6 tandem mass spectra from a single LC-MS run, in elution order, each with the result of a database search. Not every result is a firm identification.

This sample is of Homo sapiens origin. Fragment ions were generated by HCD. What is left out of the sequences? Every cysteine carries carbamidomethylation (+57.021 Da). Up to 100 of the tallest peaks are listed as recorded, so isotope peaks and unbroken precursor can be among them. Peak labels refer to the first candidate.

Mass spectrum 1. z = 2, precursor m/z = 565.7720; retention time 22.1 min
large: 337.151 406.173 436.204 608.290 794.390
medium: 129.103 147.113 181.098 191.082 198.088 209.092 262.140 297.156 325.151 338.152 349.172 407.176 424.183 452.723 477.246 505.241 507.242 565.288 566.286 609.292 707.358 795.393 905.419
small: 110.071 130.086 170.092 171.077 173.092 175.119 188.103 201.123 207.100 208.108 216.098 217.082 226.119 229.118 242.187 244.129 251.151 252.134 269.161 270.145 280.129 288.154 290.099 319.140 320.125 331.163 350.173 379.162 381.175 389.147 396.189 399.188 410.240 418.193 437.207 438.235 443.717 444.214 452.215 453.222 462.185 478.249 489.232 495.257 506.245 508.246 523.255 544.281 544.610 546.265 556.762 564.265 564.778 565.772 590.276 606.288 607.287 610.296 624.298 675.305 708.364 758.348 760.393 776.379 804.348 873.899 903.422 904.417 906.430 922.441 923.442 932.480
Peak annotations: 147.11 -> y1, 262.14 -> y2, 349.17 -> y3, 436.20 -> y4, 507.24 -> y5, 608.29 -> y6, 707.36 -> y7, 794.39 -> y8, 922.44 -> y9, 209.09 -> b2, 337.15 -> b3, 424.18 -> b4, 523.26 -> b5, 624.30 -> b6, 129.10 -> y1-H2O, 130.09 -> y1-NH3, 244.13 -> y2-H2O, 331.16 -> y3-H2O, 418.19 -> y4-H2O, 489.23 -> y5-H2O, 590.28 -> y6-H2O, 776.38 -> y8-H2O, 905.42 -> y9-NH3, 452.72 -> y9-H2O++, 191.08 -> b2-H2O, 319.14 -> b3-H2O, 320.13 -> b3-NH3, 406.17 -> b4-H2O, 505.24 -> b5-H2O, 606.29 -> b6-H2O, 181.10 -> a2, 396.19 -> a4, 495.26 -> a5, 556.76 -> precursor-H2O++, 565.77 -> precursor++, 173.09 -> int(TA), 188.10 -> int(QS-CO), 198.09 -> int(QS-H2O), 201.12 -> int(VT), 216.10 -> int(QS), 226.12 -> int(PQ), 270.15 -> int(SVT-H2O), 288.15 -> int(SVT), 290.10 -> int(SSD), 338.15 -> b3 isotope, 350.17 -> y3 isotope, 407.18 -> b4-H2O isotope, 437.21 -> y4 isotope, 453.22 -> y9-H2O++ isotope, 506.25 -> b5-H2O isotope, 508.25 -> y5 isotope, 607.29 -> b6-H2O isotope, 609.29 -> y6 isotope, 610.30 -> y6 2nd isotope, 708.36 -> y7 isotope, 795.39 -> y8 isotope, 906.43 -> y9-NH3 isotope, 923.44 -> y9 isotope
Peptide: [-17.0265]-QPQSVTASSDK
Estimated confidence: very high, 99%
Other candidates: -

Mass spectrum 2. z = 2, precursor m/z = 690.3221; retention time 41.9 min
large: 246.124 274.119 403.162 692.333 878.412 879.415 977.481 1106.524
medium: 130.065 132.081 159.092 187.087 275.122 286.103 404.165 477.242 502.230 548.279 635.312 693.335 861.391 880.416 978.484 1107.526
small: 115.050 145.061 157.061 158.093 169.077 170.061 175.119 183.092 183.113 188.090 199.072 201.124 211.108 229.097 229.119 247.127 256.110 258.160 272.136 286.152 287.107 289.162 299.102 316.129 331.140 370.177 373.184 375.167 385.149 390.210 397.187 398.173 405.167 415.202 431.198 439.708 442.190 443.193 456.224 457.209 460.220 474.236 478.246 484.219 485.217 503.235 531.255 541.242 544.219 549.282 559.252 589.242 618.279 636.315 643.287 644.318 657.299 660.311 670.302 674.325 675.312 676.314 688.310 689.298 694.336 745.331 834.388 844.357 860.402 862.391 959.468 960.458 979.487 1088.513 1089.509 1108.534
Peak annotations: 175.12 -> y1, 289.16 -> y2, 390.21 -> y3, 477.24 -> y4, 548.28 -> y5, 635.31 -> y6, 692.33 -> y7, 878.41 -> y8, 439.71 -> y8++, 977.48 -> y9, 1106.52 -> y10, 274.12 -> b2, 403.16 -> b3, 502.23 -> b4, 688.31 -> b5, 745.33 -> b6, 158.09 -> y1-NH3, 272.14 -> y2-NH3, 373.18 -> y3-NH3, 460.22 -> y4-NH3, 531.26 -> y5-NH3, 618.28 -> y6-NH3, 674.33 -> y7-H2O, 675.31 -> y7-NH3, 860.40 -> y8-H2O, 861.39 -> y8-NH3, 431.20 -> y8-NH3++, 959.47 -> y9-H2O, 960.46 -> y9-NH3, 1088.51 -> y10-H2O, 256.11 -> b2-H2O, 385.15 -> b3-H2O, 484.22 -> b4-H2O, 670.30 -> b5-H2O, 246.12 -> a2, 375.17 -> a3, 474.24 -> a4, 660.31 -> a5, 145.06 -> int(GS), 201.12 -> int(EV-CO), 211.11 -> int(EV-H2O), 229.12 -> int(EV), 316.13 -> int(WE), 331.14 -> int(WGS), 159.09 -> imm(W), 247.13 -> a2 isotope, 275.12 -> b2 isotope, 404.17 -> b3 isotope, 405.17 -> b3 2nd isotope, 478.25 -> y4 isotope, 503.24 -> b4 isotope, 549.28 -> y5 isotope, 636.32 -> y6 isotope, 676.31 -> y7-NH3 isotope, 693.34 -> y7 isotope, 694.34 -> y7 2nd isotope, 862.39 -> y8-NH3 isotope, 879.42 -> y8 isotope, 880.42 -> y8 2nd isotope, 978.48 -> y9 isotope, 979.49 -> y9 2nd isotope, 1089.51 -> y10-H2O isotope, 1107.53 -> y10 isotope, 1108.53 -> y10 2nd isotope
Peptide: SWEVWGSASTNR
Estimated confidence: very high, 99%
Other candidates: -

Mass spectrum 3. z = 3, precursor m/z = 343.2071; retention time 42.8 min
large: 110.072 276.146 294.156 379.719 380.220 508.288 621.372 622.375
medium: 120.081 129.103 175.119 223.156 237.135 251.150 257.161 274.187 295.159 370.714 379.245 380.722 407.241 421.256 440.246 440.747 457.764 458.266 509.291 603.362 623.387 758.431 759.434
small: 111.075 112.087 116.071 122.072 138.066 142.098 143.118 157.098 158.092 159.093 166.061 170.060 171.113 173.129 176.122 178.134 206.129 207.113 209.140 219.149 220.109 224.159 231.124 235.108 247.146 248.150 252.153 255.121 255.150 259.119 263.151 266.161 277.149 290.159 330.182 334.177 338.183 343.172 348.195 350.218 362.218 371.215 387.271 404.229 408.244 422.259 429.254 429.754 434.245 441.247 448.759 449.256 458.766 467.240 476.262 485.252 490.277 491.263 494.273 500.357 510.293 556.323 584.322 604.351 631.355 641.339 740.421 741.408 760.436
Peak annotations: 175.12 -> y1, 274.19 -> y2, 421.26 -> y3, 508.29 -> y4, 621.37 -> y5, 758.43 -> y6, 379.72 -> y6++, 429.25 -> y7++, 457.76 -> y8++, 171.11 -> b2, 407.24 -> b4, 158.09 -> y1-NH3, 257.16 -> y2-NH3, 404.23 -> y3-NH3, 490.28 -> y4-H2O, 491.26 -> y4-NH3, 603.36 -> y5-H2O, 604.35 -> y5-NH3, 740.42 -> y6-H2O, 741.41 -> y6-NH3, 370.71 -> y6-H2O++, 448.76 -> y8-H2O++, 143.12 -> a2, 379.25 -> a4, 129.10 -> int(GV-CO), 157.10 -> int(GV), 207.11 -> int(SF-CO), 209.14 -> int(VH-CO), 219.15 -> int(FV-CO), 223.16 -> int(HL-CO), 235.11 -> int(SF), 237.14 -> int(VH), 247.15 -> int(FV), 251.15 -> int(HL), 294.16 -> int(GVH), 334.18 -> int(SFV), 338.18 -> int(HLS), 350.22 -> int(VHL), 485.25 -> int(HLSF), 110.07 -> imm(H), 112.09 -> imm(R-NH3), 120.08 -> imm(F), 111.08 -> imm(H) isotope, 176.12 -> y1 isotope, 224.16 -> int(HL-CO) isotope, 252.15 -> int(HL) isotope, 295.16 -> int(GVH) isotope, 371.22 -> y6-H2O++ isotope, 380.22 -> y6++ isotope, 380.72 -> y6++ 2nd isotope, 408.24 -> b4 isotope, 422.26 -> y3 isotope, 429.75 -> y7++ isotope, 458.27 -> y8++ isotope, 458.77 -> y8++ 2nd isotope, 509.29 -> y4 isotope, 510.29 -> y4 2nd isotope, 622.38 -> y5 isotope, 759.43 -> y6 isotope, 760.44 -> y6 2nd isotope
Peptide: LGVHLSFVR
Estimated confidence: very high, 99%
Other candidates: -

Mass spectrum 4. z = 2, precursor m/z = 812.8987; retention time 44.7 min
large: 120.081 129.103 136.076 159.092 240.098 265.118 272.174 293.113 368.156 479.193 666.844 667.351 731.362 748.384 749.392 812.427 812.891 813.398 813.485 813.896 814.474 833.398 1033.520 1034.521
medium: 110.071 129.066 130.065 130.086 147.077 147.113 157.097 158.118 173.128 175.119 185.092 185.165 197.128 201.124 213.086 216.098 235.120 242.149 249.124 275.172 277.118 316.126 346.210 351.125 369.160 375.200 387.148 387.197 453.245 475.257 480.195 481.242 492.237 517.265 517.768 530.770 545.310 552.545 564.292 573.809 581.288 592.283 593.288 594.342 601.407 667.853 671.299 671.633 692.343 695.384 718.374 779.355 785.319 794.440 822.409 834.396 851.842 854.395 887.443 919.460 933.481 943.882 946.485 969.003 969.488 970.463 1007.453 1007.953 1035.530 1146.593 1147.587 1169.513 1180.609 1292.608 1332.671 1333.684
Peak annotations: 147.11 -> y1, 275.17 -> y3, 346.21 -> y4, 475.26 -> y5, 718.37 -> y7, 833.40 -> y8, 946.49 -> y9, 1033.52 -> y10, 517.27 -> y10++, 1146.59 -> y11, 573.81 -> y11++, 1332.67 -> y12, 666.84 -> y12++, 731.36 -> y13++, 293.11 -> b2, 479.19 -> b3, 592.28 -> b4, 129.10 -> y1-H2O, 130.09 -> y1-NH3, 201.12 -> y2-NH3, 265.12 -> a2, 129.07 -> int(AG), 136.08 -> imm(Y), 159.09 -> imm(W), 480.20 -> b3 isotope, 517.77 -> y10++ isotope, 667.35 -> y12++ isotope, 667.85 -> y12++ 2nd isotope, 834.40 -> y8 isotope, 1034.52 -> y10 isotope, 1035.53 -> y10 2nd isotope, 1147.59 -> y11 isotope, 1333.68 -> y12 isotope
Peptide: YEWISIDKDEAGAK
Estimated confidence: very high, 99%
Other candidates: -

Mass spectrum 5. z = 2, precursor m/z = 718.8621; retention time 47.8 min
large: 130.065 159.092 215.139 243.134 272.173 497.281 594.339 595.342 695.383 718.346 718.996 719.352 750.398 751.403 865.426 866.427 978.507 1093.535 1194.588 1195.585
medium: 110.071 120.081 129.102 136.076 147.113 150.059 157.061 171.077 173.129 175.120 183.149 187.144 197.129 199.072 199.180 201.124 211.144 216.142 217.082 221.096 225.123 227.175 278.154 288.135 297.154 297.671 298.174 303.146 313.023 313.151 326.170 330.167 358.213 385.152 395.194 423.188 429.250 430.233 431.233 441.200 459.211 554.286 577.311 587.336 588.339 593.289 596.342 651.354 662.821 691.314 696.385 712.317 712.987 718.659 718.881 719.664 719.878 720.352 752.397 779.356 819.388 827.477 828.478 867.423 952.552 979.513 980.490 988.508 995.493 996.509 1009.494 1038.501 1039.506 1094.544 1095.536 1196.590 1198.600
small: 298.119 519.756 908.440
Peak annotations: 150.06 -> y1, 221.10 -> y2, 431.23 -> y4, 587.34 -> y5, 750.40 -> y6, 865.43 -> y7, 978.51 -> y8, 1093.54 -> y9, 1194.59 -> y10, 243.13 -> b2, 459.21 -> b4, 225.12 -> b2-H2O, 326.17 -> b3-H2O, 441.20 -> b4-H2O, 554.29 -> b5-H2O, 1198.60 -> b10-H2O, 215.14 -> a2, 330.17 -> int(LTD), 136.08 -> imm(Y), 216.14 -> a2 isotope, 588.34 -> y5 isotope, 751.40 -> y6 isotope, 866.43 -> y7 isotope, 867.42 -> y7 2nd isotope, 979.51 -> y8 isotope, 1094.54 -> y9 isotope, 1195.59 -> y10 isotope, 1196.59 -> y10 2nd isotope
Peptide: ELTDLDYRPIAM
Estimated confidence: very high, 99%
Other candidates: -

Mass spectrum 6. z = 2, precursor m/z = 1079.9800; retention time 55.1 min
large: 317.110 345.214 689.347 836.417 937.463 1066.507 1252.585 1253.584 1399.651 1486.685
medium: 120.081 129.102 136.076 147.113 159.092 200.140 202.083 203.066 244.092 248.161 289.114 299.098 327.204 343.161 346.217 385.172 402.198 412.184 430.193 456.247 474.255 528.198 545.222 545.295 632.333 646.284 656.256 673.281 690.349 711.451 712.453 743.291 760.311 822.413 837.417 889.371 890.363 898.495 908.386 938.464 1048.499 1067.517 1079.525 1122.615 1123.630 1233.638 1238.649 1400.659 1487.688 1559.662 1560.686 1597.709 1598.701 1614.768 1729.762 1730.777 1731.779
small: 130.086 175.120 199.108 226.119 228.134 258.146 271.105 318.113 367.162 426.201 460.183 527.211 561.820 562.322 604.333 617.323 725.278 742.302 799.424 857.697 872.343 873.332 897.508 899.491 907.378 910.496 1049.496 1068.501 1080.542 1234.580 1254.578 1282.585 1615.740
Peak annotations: 147.11 -> y1, 248.16 -> y2, 345.21 -> y3, 474.26 -> y4, 545.30 -> y5, 689.35 -> y7, 836.42 -> y8, 937.46 -> y9, 1066.51 -> y10, 1252.59 -> y11, 1399.65 -> y12, 1486.69 -> y13, 1729.76 -> y15, 202.08 -> b2, 317.11 -> b3, 430.19 -> b4, 545.22 -> b5, 673.28 -> b6, 760.31 -> b7, 907.38 -> b8, 129.10 -> y1-H2O, 130.09 -> y1-NH3, 327.20 -> y3-H2O, 456.25 -> y4-H2O, 1048.50 -> y10-H2O, 1234.58 -> y11-H2O, 1597.71 -> y14-NH3, 299.10 -> b3-H2O, 412.18 -> b4-H2O, 527.21 -> b5-H2O, 528.20 -> b5-NH3, 656.26 -> b6-NH3, 742.30 -> b7-H2O, 743.29 -> b7-NH3, 889.37 -> b8-H2O, 890.36 -> b8-NH3, 289.11 -> a3, 402.20 -> a4, 199.11 -> int(PT), 203.07 -> int(SN[+0.9840]), 244.09 -> int(DQ), 385.17 -> int(SAEP), 120.08 -> imm(F), 159.09 -> imm(W), 318.11 -> b3 isotope, 346.22 -> y3 isotope, 690.35 -> y7 isotope, 837.42 -> y8 isotope, 938.46 -> y9 isotope, 1049.50 -> y10-H2O isotope, 1067.52 -> y10 isotope, 1253.58 -> y11 isotope, 1254.58 -> y11 2nd isotope, 1400.66 -> y12 isotope, 1487.69 -> y13 isotope, 1598.70 -> y14-NH3 isotope, 1730.78 -> y15 isotope, 1731.78 -> y15 2nd isotope
Peptide: NSN[+0.9840]IDQSFWETFGSAEPTK
Estimated confidence: low, 50%
Other candidates: N[+0.9840]SNIDQSFWETFGSAEPTK [low, 50%]